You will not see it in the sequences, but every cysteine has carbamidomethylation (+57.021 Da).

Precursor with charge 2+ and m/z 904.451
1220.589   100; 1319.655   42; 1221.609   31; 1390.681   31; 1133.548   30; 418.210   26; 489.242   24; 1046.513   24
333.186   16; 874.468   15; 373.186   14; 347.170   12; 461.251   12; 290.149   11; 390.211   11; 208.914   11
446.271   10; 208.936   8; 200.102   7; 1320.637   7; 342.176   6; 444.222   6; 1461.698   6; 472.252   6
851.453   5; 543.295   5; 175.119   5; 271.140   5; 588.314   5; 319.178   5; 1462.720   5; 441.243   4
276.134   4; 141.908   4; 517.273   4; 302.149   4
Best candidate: AGAFAAVSSGDNSNIISAR (confidence 99%)
Chemical formula: C75H122N24O28; Backbone bonds with an ion: 11 of 18; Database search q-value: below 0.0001; From protein: Trk system potassium uptake protein TrkA (RAM_13275, A0A9R0U835); Location: 66-84; Protein's organism: Amycolatopsis mediterranei; Order taken from the database: A1-A3, G10-D11, N12-I15, S17-A18
Labelled peaks:
1220.589   100 y12; 1319.655   42 y13; 1221.609   31 unassigned; 1390.681   31 y14; 1133.548   30 y11; 418.210   26 b5; 489.242   24 b6; 1046.513   24 y10
333.186   16 y3; 874.468   15 y8; 373.186   14 unassigned; 347.170   12 b4; 461.251   12 a6; 290.149   11 int(AFA); 390.211   11 a5; 208.914   11 unassigned
446.271   10 y4; 208.936   8 unassigned; 200.102   7 b3; 1320.637   7 unassigned; 342.176   6 unassigned; 444.222   6 unassigned; 1461.698   6 unassigned; 472.252   6 unassigned
851.453   5 unassigned; 543.295   5 unassigned; 175.119   5 y1; 271.140   5 unassigned; 588.314   5 b7; 319.178   5 a4; 1462.720   5 unassigned; 441.243   4 unassigned
276.134   4 int(GAF); 141.908   4 unassigned; 517.273   4 unassigned; 302.149   4 unassigned

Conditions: The sample was obtained from Amycolatopsis mediterranei S699. Conditions of this sample: material: cells. Proteolysis was carried out with trypsin. Recorded on Q Exactive.